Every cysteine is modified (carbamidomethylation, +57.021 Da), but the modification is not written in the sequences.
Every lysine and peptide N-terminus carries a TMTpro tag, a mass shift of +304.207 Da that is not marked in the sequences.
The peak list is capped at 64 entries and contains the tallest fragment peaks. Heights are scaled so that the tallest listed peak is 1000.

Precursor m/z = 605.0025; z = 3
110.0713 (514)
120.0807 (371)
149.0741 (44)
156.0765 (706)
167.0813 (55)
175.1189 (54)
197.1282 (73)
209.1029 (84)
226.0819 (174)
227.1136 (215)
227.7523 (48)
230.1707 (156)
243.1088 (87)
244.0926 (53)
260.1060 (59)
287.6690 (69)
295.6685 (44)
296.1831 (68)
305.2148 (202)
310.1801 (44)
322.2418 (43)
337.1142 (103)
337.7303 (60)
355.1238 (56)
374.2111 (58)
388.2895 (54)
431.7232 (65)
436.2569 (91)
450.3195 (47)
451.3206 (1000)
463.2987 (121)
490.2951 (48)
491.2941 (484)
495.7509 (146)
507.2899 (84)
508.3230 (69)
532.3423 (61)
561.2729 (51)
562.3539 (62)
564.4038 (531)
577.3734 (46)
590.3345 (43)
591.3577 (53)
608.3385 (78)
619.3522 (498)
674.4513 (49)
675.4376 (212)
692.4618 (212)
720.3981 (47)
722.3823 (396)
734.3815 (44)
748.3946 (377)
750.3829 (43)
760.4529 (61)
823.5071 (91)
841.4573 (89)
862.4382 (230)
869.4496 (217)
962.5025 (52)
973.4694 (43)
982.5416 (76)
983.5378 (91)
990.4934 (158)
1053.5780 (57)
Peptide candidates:
- WQENQMQIK, confident, 99%
PTMs: only the fixed ones; Monoisotopic mass: 1811.9849 Da; From protein: E3 ubiquitin-protein ligase DZIP3 (DZIP3, Q86Y13); Residues: 778-786; Measured neutral mass: 1811.986 Da
Assigned peaks:
mz,ion
226.0819,internal EN-H2O
243.1088,internal NQ
244.0926,internal EN
260.1060,internal QM
305.2148,intact tag
451.3206,y1
463.2987,a1
491.2941,b1
564.4038,y2
591.3577,a2
619.3522,b2
674.4513,y3-H2O
675.4376,y3-NH3
692.4618,y3
720.3981,a3
748.3946,b3
823.5071,y4
862.4382,b4
962.5025,a5
973.4694,b5-NH3
990.4934,b5

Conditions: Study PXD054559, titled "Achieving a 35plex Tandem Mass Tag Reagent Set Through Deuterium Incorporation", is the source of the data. Source organism: Homo sapiens. Sample conditions: material: cells. Enzyme used for proteolysis: trypsin. Fragmented by HCD.